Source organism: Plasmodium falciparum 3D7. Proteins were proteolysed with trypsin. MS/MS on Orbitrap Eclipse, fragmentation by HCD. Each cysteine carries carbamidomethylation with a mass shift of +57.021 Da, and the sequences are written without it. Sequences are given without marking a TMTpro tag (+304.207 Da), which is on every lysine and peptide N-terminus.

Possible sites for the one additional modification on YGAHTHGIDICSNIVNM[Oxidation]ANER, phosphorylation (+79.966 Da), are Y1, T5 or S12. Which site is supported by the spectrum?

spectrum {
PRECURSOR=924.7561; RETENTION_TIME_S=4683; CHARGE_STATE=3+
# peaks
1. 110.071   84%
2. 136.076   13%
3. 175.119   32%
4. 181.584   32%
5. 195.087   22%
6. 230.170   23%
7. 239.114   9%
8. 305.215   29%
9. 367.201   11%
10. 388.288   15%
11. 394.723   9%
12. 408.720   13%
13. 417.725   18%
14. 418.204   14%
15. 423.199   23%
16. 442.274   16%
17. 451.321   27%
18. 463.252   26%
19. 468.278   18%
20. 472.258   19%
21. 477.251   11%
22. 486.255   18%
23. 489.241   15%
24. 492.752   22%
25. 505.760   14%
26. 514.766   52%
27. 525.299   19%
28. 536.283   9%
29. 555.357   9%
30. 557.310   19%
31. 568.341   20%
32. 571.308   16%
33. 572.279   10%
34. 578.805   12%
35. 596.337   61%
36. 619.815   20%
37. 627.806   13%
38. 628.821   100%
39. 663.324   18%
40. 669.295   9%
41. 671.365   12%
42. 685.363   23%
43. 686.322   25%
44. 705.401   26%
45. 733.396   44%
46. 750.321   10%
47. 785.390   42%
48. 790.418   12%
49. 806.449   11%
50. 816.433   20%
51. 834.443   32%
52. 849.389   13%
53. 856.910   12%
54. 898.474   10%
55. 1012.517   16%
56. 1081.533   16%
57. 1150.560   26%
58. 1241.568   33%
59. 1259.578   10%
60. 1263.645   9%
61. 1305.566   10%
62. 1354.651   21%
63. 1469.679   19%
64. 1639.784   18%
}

Modified at S12: YGAHTHGIDICS[Phospho]NIVNM[Oxidation]ANER. The assignment to S12 agrees with b7²⁺ at 514.766, b9²⁺ at 628.821 and b5 at 834.443, while the assignment to T5 does not. b7²⁺ at 514.766, b3 at 596.337 and b9²⁺ at 628.821 can be matched with the modification on S12, but not with it on Y1.

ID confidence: almost certain
Ion assignments: Imm-H = 110.071, Imm-Y = 136.076, y1 = 175.119, int. HG = 195.087, int. HT = 239.114, tag ion = 305.215, b4²⁺ = 367.201, b5-H2O²⁺ = 408.720, b5²⁺ = 417.725, y3 = 418.204, int. HGID = 423.199, b1 = 468.278, b6-H2O²⁺ = 477.251, b6²⁺ = 486.255, y4 = 489.241, b7-H2O²⁺ = 505.760, b7²⁺ = 514.766, b2 = 525.299, a3 = 568.341, b8²⁺ = 571.308, y5-CH4SO = 572.279, b3 = 596.337, b9-H2O²⁺ = 619.815, b9²⁺ = 628.821, b10²⁺ = 685.363, y6-CH4SO = 686.322, a4 = 705.401, b4 = 733.396, y6 = 750.321, y7-CH4SO = 785.390, a5 = 806.449, b5-H2O = 816.433, b5 = 834.443, y7 = 849.389, b13-H3PO4²⁺ = 856.910, y8-CH4SO = 898.474, y9-CH4SO = 1012.517, y11-H3PO4 = 1305.566